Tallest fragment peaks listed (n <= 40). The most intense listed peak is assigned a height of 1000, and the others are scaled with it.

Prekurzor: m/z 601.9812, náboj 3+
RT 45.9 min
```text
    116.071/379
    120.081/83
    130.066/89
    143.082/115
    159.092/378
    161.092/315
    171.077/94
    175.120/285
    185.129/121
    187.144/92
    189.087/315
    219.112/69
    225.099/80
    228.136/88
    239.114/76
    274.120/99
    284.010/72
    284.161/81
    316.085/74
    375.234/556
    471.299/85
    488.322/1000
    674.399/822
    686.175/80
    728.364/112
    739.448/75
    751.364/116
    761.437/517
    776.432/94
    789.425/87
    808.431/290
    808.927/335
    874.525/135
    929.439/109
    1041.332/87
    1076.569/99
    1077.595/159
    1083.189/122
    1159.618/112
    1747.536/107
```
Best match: STLTSHTSN(+0.98)LSWISIR
Assignment confidence: 0.98
Modified residues: deamidation on N9 | Cleavages seen: 8 of 15 | From protein: Melanopsin (OPN4, Q9UHM6) | Residues: 391-406 | Taxon: Homo sapiens | Order taken from the database: S1-T2, L3-T7, S8-N9, S14-I15
Assigned peaks:
175.120: y1
375.234: y3
488.322: y4
674.399: y5
761.437: y6
874.525: y7
1076.569: y9
808.431: y14^2
189.087: b2
728.364: b7
471.299: y4-NH3
1159.618: y10-H2O
171.077: b2-H2O
284.161: b3-H2O
161.092: a2
225.099: int(SH)
239.114: int(HT)
274.120: int(SW)
159.092: immonium W
808.927: y14^2 M+1

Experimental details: This sample is of Homo sapiens origin. Digestion enzyme: trypsin. For these spectra the fragmentation method was HCD.